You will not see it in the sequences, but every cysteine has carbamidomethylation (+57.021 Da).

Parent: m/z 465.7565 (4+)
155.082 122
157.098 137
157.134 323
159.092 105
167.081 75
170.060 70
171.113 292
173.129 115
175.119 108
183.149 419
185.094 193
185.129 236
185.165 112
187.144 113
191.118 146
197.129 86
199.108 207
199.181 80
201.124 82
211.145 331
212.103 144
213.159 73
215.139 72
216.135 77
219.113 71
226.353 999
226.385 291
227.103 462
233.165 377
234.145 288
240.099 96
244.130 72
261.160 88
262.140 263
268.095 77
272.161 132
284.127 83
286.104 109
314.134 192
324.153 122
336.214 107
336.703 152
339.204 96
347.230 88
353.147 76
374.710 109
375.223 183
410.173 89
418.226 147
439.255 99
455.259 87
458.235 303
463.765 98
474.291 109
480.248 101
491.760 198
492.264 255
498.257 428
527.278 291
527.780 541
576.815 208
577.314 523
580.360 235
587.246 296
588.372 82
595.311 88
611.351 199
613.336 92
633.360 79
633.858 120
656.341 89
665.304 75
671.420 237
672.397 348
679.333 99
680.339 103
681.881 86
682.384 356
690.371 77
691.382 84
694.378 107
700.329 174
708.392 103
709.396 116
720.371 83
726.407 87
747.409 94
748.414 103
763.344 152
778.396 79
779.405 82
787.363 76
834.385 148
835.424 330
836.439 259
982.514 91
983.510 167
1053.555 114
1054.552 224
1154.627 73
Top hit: LASPEPLVAFSHHVLDK
P(correct): 0.99
Modifications: none
Formula: C86H134N22O24
Calculated monoisotopic mass: 1858.9941 Da
Mass error: +1.5 ppm
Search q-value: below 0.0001
Order taken from the database: L1-A2, P4-E5, D16-K17
Peaks accounted for: a2 = 157.134; b2 = 185.129; y2-H2O = 244.130; y2 = 262.140; b3 = 272.161; internal SPE = 314.134; y6^2+ = 374.710; y3 = 375.223; y7^2+ = 418.226; internal EPLV = 439.255; y4 = 474.291; b5-H2O = 480.248; y8^2+ = 491.760; b5 = 498.257; y9^2+ = 527.278; y10^2+ = 576.815; b6 = 595.311; y5 = 611.351; y11^2+ = 633.360; y11^2+ M+1 = 633.858; y12^2+ = 681.881; b7 = 708.392; y6 = 748.414; y8 = 982.514; y9 = 1053.555

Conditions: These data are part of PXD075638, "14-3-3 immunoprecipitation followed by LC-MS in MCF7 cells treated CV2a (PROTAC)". Sample from Homo sapiens. Conditions of this sample: strain: MCF7; material: cells; extract: pan-14-3-3 immunoprecipitation. The proteins were cleaved with trypsin. Fragmentation by HCD; spectra measured on Orbitrap Exploris 480.